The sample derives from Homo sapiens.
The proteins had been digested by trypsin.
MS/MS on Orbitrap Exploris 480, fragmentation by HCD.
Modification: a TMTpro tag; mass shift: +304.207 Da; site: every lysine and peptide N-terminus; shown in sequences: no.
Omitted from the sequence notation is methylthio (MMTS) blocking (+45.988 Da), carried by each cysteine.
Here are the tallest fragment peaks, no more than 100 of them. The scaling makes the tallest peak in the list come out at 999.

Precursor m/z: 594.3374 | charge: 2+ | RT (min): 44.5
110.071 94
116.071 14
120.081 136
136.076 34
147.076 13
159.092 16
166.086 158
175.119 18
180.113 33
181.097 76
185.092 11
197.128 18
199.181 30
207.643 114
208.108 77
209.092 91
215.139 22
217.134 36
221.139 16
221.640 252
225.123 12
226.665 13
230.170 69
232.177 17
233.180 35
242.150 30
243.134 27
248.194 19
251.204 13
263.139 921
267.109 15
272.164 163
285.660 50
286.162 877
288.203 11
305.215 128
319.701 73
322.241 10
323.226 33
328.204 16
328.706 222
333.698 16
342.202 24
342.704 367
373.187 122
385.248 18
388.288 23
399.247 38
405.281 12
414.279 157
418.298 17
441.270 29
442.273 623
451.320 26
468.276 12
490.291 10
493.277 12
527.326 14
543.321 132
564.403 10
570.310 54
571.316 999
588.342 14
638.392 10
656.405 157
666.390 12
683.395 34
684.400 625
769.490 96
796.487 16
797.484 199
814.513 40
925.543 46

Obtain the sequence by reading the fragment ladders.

A precursor at m/z 594.3374 with charge 2+ means a neutral mass of 1186.660 Da.

Reading from the N-terminal end, the b series starts at a proton (1.007):
b1 442.273: +441.266 = H with the terminal +304.21
b2 571.316: +129.043 = E
b3 684.400: +113.084 = L/I
b4 797.484: +113.084 = L/I
b5 925.543: +128.059 = Q
Remainder from the last b ion to MH+ minus water: 244.11 = a mass that would fit F + P, or L/I + M

These steps get as far as HELLQ[244.11 Da], leaving the gaps open. Any L could be I.

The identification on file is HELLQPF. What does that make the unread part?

244.11 Da is PF, whose residues add up to 244.121.
Its calculated mass is 1186.667 Da, and the precursor gives 1186.660.

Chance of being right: 0.95
Peak identities: 166.086 -> y1, 263.139 -> y2, 442.273 -> b1, 571.316 -> b2, 684.400 -> b3, 797.484 -> b4, 399.247 -> b4²⁺, 925.543 -> b5, 373.187 -> y3-H2O, 666.390 -> b3-H2O, 414.279 -> a1, 543.321 -> a2, 656.405 -> a3, 769.490 -> a4, 215.139 -> internal EL-CO, 225.123 -> internal EL-H2O, 242.150 -> internal LQ, 243.134 -> internal EL, 110.071 -> imm H, 120.081 -> imm F, 305.215 -> whole tag